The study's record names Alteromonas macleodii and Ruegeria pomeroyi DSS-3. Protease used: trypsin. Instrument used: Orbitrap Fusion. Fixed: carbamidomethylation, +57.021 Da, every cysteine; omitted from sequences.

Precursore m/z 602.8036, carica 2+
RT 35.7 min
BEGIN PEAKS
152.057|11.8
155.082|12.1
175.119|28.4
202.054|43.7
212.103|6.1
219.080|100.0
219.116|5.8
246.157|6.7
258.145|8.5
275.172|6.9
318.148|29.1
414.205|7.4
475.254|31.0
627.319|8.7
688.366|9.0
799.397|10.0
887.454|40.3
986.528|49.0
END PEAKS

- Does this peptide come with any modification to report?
  Yep: oxidation on M2.

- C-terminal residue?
  The residue is lysine (K).

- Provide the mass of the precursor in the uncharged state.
  The value is 1203.593 Da, the product of (m/z − 1.00728) and 2.

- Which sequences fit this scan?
  AM(ox)VAQNVAEQK
Confidence in the match: 99%
Next best: nothing close

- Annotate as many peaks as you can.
  - 155.08: b2-CH4SO
- 219.08: b2
- 258.15: y2-NH3
- 275.17: y2
- 318.15: b3
- 475.25: y4
- 688.37: y6
- 799.40: y7-NH3
- 887.45: y8
- 986.53: y9

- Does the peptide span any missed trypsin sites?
  No.

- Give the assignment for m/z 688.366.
  That's y6 at m/z 688.366, in other words the last 6 residues (NVAEQK), charge 1+.